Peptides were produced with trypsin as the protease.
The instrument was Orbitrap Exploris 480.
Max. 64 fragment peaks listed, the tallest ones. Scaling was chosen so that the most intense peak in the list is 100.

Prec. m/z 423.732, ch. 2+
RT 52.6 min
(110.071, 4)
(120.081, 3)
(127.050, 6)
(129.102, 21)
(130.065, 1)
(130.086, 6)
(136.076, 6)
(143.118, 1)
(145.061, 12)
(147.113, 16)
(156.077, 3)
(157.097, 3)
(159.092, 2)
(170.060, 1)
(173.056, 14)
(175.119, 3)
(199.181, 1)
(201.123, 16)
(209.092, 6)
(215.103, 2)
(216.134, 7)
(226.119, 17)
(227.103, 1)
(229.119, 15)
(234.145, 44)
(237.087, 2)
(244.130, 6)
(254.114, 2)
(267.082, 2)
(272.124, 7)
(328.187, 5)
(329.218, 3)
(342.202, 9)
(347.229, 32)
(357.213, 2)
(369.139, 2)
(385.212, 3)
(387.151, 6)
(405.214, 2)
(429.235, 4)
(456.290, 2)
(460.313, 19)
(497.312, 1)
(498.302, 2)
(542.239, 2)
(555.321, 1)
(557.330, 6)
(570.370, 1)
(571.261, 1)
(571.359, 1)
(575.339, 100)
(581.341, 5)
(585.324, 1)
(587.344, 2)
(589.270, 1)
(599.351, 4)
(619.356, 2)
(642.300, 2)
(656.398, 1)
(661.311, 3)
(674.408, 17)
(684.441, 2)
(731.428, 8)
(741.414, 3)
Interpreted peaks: 147.11 is y1+ +K, 234.15 is y2+ +S, 347.23 is y3+ +L, 460.31 is y4+ +I, 575.34 is y5+ +D, 674.41 is y6+ +V, 731.43 is y7+ +G, 173.06 is b2+ +DG, 272.12 is b3+ +V, 387.15 is b4+ +D, 129.10 is y1-H2O+, 130.09 is y1-NH3+, 216.13 is y2-H2O+, 329.22 is y3-H2O+, 557.33 is y5-H2O+, 656.40 is y6-H2O+, 357.21 is y7-H2O++, 254.11 is b3-H2O+, 369.14 is b4-H2O+, 145.06 is a2+, 244.13 is a3+, 157.10 is internal-GV, 201.12 is internal-LS, 215.10 is internal-VD, 229.12 is internal-DI, 328.19 is internal-VDI, 342.20 is internal-DIL, 429.24 is internal-DILS
Candidates: {"DGVDILSK": 0.99}
Modifications: none
Bonds covered: 7 of 7
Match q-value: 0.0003
Measured neutral mass: 845.449 Da